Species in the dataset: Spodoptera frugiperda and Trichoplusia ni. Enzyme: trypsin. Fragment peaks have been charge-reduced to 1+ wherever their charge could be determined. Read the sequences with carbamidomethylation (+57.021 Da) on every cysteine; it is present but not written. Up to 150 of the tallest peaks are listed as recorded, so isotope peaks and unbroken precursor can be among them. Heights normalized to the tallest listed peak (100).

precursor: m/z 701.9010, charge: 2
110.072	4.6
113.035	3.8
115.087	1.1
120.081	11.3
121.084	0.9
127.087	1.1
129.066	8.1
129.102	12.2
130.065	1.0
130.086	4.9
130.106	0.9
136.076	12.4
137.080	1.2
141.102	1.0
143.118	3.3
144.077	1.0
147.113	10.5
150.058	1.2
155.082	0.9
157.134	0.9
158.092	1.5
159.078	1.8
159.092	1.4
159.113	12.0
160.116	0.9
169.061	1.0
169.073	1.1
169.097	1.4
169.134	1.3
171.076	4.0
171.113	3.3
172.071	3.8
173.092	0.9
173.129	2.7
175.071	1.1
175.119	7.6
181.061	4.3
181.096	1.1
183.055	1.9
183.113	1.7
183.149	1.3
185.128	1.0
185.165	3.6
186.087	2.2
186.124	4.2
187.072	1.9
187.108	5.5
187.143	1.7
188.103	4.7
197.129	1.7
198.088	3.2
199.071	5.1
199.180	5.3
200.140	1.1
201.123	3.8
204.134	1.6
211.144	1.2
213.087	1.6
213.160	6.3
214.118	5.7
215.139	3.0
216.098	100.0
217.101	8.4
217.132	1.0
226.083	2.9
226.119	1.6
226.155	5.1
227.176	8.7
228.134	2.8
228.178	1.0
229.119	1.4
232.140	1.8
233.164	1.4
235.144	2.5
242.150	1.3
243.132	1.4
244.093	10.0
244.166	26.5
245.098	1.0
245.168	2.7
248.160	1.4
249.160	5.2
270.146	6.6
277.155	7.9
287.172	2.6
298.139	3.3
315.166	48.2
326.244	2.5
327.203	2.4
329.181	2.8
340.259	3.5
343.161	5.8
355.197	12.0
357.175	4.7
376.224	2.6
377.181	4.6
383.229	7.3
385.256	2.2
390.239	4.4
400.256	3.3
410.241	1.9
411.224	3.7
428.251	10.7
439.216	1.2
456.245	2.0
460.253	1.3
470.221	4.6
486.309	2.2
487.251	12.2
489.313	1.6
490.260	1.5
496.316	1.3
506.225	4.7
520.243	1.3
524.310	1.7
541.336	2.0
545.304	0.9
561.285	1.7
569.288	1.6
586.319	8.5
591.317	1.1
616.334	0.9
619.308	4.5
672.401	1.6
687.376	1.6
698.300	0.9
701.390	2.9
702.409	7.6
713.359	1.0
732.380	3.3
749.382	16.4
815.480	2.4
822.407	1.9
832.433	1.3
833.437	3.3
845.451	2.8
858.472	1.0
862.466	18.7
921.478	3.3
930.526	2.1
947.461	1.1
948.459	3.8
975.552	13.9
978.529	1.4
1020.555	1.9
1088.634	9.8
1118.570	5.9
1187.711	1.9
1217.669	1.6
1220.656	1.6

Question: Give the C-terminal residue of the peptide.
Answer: The residue is lysine (K).

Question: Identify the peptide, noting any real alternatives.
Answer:
1. TNVLILYVNEPK - secure, 99%

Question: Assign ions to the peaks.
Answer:
129.10,y1-H2O
130.09,y1-NH3
130.11,y1-H2O+i
136.08,imm(Y)
137.08,imm(Y)+i
147.11,y1
185.17,internal VL-CO
186.12,internal NV-CO
188.10,a2
198.09,b2-H2O
199.07,b2-NH3
199.18,internal LI-CO
213.16,internal VL
214.12,internal NV
216.10,b2
217.10,b2+i
226.08,internal NE-H2O
226.16,y2-H2O
227.18,internal LI
228.18,internal LI+i
244.09,internal NE
244.17,y2
245.10,internal NE+i
245.17,y2+i
249.16,internal LY-CO
277.16,internal LY
287.17,a3
298.14,b3-NH3
315.17,b3
326.24,internal VLI
327.20,internal NVL
340.26,internal LIL
343.16,internal VNE
355.20,y3-H2O
376.22,internal LYV
377.18,internal YVN
390.24,internal ILY
400.26,a4
410.24,b4-H2O
411.22,b4-NH3
428.25,b4
470.22,y4-NH3
487.25,y4
506.23,internal YVNE
524.31,b5-NH3
541.34,b5
569.29,y5-NH3
586.32,y5
749.38,y6
862.47,y7
975.55,y8
1088.63,y9
1187.71,y10

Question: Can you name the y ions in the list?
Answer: y1, y2, y4, y5, y6, y7, y8, y9 and y10.

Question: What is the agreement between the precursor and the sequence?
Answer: The theoretical value, m/z 701.9007, yields a relative error of +0.5 ppm.

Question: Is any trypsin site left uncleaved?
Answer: None were missed.

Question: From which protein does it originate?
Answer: Protein disulfide-isomerase A5 isoform X1 (LOC118263327, A0A9R0EGA2, Spodoptera frugiperda), residues 49 to 60; the same sequence is also encoded elsewhere (other genes: 1).